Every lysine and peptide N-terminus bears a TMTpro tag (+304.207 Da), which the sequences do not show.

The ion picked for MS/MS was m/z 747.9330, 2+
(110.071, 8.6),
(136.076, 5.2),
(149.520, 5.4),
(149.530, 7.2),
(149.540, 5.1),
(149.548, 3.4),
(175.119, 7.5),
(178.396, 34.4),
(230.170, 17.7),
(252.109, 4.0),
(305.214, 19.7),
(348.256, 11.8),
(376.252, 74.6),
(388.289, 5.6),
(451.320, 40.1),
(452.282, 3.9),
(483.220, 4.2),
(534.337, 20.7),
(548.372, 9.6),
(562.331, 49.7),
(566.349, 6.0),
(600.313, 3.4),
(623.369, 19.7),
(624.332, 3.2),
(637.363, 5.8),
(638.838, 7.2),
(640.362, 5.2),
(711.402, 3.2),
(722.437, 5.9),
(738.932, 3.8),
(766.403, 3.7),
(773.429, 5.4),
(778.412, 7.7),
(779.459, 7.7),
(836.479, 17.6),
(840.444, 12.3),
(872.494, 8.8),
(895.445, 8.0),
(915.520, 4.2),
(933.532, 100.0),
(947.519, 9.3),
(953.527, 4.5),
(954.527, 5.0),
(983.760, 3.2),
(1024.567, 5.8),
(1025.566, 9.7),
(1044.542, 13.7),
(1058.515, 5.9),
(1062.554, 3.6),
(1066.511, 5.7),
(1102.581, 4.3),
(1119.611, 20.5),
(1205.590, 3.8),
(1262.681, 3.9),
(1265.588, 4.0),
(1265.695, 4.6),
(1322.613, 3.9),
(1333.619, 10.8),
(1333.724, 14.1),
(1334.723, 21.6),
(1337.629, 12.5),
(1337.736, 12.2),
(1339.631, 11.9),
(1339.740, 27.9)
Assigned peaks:
451.320 → y1
566.349 → y2
623.369 → y3
722.437 → y4
779.459 → y5
836.479 → y6
933.532 → y7
1119.611 → y8
376.252 → b1
562.331 → b2
773.429 → b5
872.494 → b6
1044.542 → b8
915.520 → y7-H2O
1102.581 → y8-NH3
348.256 → a1
534.337 → a2
738.932 → parent-H2O++
483.220 → internal-PGGVGD
305.214 → tag ion
Putative peptide: AWPGGVGDK
ID confidence: 0.99
Formula: C56[13C]14H109N13[15N]4O18 | Bonds covered: 8 of 8 | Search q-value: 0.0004 | Protein: Branched-chain-amino-acid aminotransferase, mitochondrial (BAT1, P38891) | Protein's organism: Saccharomyces cerevisiae

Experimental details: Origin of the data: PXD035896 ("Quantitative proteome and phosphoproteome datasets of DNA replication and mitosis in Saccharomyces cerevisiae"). The biological material was derived from Saccharomyces cerevisiae. Conditions of this sample: strain: W303; material: cells; genotype: wild type; medium: YEPD (yeast extract, peptone, glucose); method: TMT isobaric labelling. Enzyme: trypsin. Acquired with HCD fragmentation.